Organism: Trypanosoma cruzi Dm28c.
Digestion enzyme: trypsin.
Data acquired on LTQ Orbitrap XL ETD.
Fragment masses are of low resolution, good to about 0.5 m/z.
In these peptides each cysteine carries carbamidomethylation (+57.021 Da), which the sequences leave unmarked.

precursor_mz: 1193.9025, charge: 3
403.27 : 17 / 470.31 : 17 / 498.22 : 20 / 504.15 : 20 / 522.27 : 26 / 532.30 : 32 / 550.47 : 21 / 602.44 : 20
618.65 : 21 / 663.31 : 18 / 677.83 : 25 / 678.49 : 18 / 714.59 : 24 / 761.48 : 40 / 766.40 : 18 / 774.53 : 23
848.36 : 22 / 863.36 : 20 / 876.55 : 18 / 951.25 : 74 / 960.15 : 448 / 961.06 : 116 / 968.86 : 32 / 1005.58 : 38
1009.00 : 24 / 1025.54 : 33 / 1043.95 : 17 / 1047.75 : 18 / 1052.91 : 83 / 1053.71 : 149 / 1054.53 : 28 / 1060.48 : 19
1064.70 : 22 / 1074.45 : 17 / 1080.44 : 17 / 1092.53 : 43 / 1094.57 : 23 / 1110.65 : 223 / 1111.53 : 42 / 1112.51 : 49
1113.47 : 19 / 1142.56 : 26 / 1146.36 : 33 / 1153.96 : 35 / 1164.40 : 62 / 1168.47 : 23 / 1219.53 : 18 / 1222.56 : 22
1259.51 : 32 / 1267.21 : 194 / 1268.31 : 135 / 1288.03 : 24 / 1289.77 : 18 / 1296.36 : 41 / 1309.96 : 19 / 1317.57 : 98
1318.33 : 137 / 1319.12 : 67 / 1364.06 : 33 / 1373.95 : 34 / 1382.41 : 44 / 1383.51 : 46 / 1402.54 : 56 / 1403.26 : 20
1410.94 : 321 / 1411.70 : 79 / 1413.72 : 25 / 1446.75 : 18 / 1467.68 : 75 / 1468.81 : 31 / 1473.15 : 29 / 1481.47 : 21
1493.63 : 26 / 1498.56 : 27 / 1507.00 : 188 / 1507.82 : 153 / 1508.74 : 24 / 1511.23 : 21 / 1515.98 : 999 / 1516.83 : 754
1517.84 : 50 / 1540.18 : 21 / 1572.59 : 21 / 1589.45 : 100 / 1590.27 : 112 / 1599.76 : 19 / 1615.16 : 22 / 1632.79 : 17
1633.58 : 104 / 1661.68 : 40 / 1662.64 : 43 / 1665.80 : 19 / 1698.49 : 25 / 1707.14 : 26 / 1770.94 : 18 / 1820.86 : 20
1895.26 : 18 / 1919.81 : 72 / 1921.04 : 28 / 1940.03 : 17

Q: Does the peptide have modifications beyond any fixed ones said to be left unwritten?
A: Modifications to report: none.

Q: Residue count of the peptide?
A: Peptide length = 32 residues.

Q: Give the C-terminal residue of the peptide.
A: R = arginine.

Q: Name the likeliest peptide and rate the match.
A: APFSFPIGETPTDDADVRISELESELQMNTNR, probability 99%

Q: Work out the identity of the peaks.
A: [(532.30, "b5-H2O+"), (960.15, "y16++"), (1005.58, "y8+"), (1052.91, "y18++"), (1092.53, "y9+"), (1110.65, "y19++"), (1267.21, "y22++"), (1288.03, "b24++"), (1317.57, "y23++ or y11-NH3+"), (1382.41, "y24++"), (1410.94, "y25++"), (1473.15, "b27++"), (1507.00, "y27-H2O++"), (1515.98, "y27++"), (1589.45, "y28++"), (1661.68, "b16+"), (1662.64, "b16+ 13C")]

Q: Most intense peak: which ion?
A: That's y27++ at m/z 1515.98, in other words the last 27 residues (PIGETPTDDADVRISELESELQMNTNR), charge 2+.

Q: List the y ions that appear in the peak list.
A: y8, y9, y16, y18, y19, y22, y24, y25, y27 and y28.

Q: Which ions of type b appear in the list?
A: b16, b24 and b27.